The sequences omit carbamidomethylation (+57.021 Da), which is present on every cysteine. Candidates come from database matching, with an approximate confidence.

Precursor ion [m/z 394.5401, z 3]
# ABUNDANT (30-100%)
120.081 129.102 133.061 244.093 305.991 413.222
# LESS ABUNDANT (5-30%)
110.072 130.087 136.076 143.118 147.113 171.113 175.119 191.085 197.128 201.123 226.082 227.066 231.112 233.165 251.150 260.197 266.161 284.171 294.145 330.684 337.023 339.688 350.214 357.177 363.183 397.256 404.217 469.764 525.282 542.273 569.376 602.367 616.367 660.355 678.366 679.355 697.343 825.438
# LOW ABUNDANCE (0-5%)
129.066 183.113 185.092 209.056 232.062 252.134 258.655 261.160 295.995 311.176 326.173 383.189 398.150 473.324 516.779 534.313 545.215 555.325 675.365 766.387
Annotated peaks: {"147.11": "y1", "284.17": "y2", "397.26": "y3", "534.31": "y4", "311.18": "y5++", "678.37": "y6", "339.69": "y6++", "825.44": "y7", "413.22": "y7++", "469.76": "y8++", "244.09": "b2", "357.18": "b3", "129.10": "y1-H2O", "130.09": "y1-NH3", "266.16": "y2-H2O", "660.36": "y6-H2O", "330.68": "y6-H2O++", "404.22": "y7-H2O++", "525.28": "y9-NH3++", "226.08": "b2-H2O", "227.07": "b2-NH3", "233.17": "int IF-CO", "251.15": "int HL", "261.16": "int IF", "110.07": "immonium H", "120.08": "immonium F"}
First choice: DQIFGSHLHK (prob. 99%)
PTMs: none
Chemical formula: C53H80N16O15
Intensity explained: 51%
Bond coverage: 8 of 9
Species: Homo sapiens
Neutral mass: 1180.598 Da
Order not shown by the fragments: D1-Q2

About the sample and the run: Organism of origin: Homo sapiens. Protease: trypsin. Note that fragmentation was by HCD.